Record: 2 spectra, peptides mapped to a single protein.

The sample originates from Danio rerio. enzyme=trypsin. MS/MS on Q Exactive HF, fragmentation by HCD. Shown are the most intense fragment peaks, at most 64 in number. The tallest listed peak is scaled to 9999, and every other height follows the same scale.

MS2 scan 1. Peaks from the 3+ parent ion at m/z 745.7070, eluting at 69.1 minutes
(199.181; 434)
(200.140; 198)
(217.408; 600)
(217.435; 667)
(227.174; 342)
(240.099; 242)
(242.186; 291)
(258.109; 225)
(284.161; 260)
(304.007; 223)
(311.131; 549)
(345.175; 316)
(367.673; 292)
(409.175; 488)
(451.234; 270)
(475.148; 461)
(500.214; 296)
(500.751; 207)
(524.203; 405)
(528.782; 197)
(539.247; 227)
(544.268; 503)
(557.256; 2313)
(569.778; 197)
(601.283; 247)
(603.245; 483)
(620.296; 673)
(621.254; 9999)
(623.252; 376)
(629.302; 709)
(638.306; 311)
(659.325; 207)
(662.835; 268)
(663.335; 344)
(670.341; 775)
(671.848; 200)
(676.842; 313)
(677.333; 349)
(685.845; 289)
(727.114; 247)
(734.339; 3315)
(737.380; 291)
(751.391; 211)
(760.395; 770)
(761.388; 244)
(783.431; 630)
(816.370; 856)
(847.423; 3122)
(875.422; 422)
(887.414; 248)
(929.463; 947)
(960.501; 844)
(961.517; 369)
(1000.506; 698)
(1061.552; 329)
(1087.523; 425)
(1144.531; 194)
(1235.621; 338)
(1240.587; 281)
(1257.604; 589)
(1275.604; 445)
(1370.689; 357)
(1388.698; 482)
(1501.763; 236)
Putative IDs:
#1 LKDEDTNLASSTLLIPDM[Oxidation]DK, probability 99%
Peak annotations:
(199.181; 434) = internal LL-CO
(200.140; 198) = unknown
(217.408; 600) = unknown
(217.435; 667) = unknown
(227.174; 342) = internal LL
(240.099; 242) = unknown
(242.186; 291) = b2
(258.109; 225) = unknown
(284.161; 260) = unknown
(304.007; 223) = unknown
(311.131; 549) = y5²⁺
(345.175; 316) = y3-CH4SO
(367.673; 292) = y6²⁺
(409.175; 488) = y3
(451.234; 270) = unknown
(475.148; 461) = internal PDM[Oxidation]D
(500.214; 296) = unknown
(500.751; 207) = b9²⁺
(524.203; 405) = y4
(528.782; 197) = unknown
(539.247; 227) = unknown
(544.268; 503) = b10²⁺
(557.256; 2313) = y5-CH4SO
(569.778; 197) = unknown
(601.283; 247) = b5
(603.245; 483) = y5-H2O
(620.296; 673) = unknown
(621.254; 9999) = y5
(623.252; 376) = unknown
(629.302; 709) = b12-H2O²⁺
(638.306; 311) = b12²⁺
(659.325; 207) = unknown
(662.835; 268) = unknown
(663.335; 344) = unknown
(670.341; 775) = y6-CH4SO
(671.848; 200) = unknown
(676.842; 313) = unknown
(677.333; 349) = unknown
(685.845; 289) = b13-H2O²⁺
(727.114; 247) = unknown
(734.339; 3315) = y6
(737.380; 291) = unknown
(751.391; 211) = b14²⁺
(760.395; 770) = unknown
(761.388; 244) = unknown
(783.431; 630) = unknown
(816.370; 856) = b7
(847.423; 3122) = y7
(875.422; 422) = unknown
(887.414; 248) = unknown
(929.463; 947) = b8
(960.501; 844) = y8
(961.517; 369) = unknown
(1000.506; 698) = unknown
(1061.552; 329) = y9
(1087.523; 425) = b10
(1144.531; 194) = unknown
(1235.621; 338) = y11
(1240.587; 281) = unknown
(1257.604; 589) = b12-H2O
(1275.604; 445) = b12
(1370.689; 357) = b13-H2O
(1388.698; 482) = b13
(1501.763; 236) = b14

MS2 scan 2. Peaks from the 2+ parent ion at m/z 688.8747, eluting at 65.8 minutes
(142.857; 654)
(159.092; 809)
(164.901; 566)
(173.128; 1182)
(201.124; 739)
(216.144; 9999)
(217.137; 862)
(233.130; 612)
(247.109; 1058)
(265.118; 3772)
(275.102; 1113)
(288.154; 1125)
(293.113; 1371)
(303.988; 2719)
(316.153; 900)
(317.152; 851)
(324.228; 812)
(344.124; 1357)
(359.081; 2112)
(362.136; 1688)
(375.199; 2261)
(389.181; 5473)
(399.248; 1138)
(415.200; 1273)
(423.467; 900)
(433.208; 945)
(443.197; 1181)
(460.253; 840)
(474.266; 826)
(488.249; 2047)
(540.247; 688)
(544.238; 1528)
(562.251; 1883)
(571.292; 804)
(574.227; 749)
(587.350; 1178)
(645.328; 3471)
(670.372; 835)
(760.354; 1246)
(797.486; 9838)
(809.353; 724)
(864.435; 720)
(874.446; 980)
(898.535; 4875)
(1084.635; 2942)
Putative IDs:
#1 EYSVTPLLVNNK, probability 99%
Peak annotations:
(142.857; 654) = unknown
(159.092; 809) = unknown
(164.901; 566) = unknown
(173.128; 1182) = unknown
(201.124; 739) = unknown
(216.144; 9999) = unknown
(217.137; 862) = unknown
(233.130; 612) = unknown
(247.109; 1058) = unknown
(265.118; 3772) = a2
(275.102; 1113) = b2-H2O
(288.154; 1125) = internal SVT
(293.113; 1371) = b2
(303.988; 2719) = unknown
(316.153; 900) = unknown
(317.152; 851) = unknown
(324.228; 812) = internal PLL
(344.124; 1357) = unknown
(359.081; 2112) = unknown
(362.136; 1688) = b3-H2O
(375.199; 2261) = y3
(389.181; 5473) = unknown
(399.248; 1138) = y7²⁺
(415.200; 1273) = unknown
(423.467; 900) = unknown
(433.208; 945) = unknown
(443.197; 1181) = unknown
(460.253; 840) = unknown
(474.266; 826) = y4
(488.249; 2047) = unknown
(540.247; 688) = unknown
(544.238; 1528) = unknown
(562.251; 1883) = b5-H2O
(571.292; 804) = unknown
(574.227; 749) = unknown
(587.350; 1178) = y5
(645.328; 3471) = unknown
(670.372; 835) = unknown
(760.354; 1246) = unknown
(797.486; 9838) = y7
(809.353; 724) = unknown
(864.435; 720) = unknown
(874.446; 980) = unknown
(898.535; 4875) = y8
(1084.635; 2942) = y10

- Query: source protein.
  Arrestin 3b, retinal (X-arrestin) isoform X1 (arr3b, A0AC58H749).

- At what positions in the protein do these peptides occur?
  EYSVTPLLVNNK (269-280), LKDEDTNLASSTLLIPDMDK (291-310).

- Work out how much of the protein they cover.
  That is 32 of 374 residues, so 9%.